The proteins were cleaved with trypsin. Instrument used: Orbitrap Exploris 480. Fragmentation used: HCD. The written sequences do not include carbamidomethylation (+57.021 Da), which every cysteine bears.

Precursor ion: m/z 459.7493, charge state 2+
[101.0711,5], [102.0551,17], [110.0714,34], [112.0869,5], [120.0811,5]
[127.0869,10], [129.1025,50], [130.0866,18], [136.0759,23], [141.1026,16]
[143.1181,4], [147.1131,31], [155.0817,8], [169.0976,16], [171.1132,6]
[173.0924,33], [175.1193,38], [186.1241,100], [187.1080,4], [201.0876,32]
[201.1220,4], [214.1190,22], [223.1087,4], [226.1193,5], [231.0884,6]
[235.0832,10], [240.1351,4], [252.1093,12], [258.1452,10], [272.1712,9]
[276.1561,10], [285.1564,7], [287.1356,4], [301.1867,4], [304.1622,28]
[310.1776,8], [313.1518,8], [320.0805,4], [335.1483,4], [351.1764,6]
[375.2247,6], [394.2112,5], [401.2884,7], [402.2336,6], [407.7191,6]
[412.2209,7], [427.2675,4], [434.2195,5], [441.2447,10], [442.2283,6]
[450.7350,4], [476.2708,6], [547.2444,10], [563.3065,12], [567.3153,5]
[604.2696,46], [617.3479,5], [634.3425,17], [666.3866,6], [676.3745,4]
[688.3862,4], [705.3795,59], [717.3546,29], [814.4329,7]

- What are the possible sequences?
    NVAASTVEK - firm

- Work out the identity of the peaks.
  {"imm E": 102.06, "y1-H2O": 129.10, "y1-NH3": 130.09, "y1": 147.11, "a2": 186.12, "b2": 214.12, "y2-H2O": 258.15, "y2": 276.16, "b3": 285.16, "y3": 375.22, "y8-NH3++": 394.21, "y4": 476.27, "y5": 563.31, "y6": 634.34, "y7": 705.38}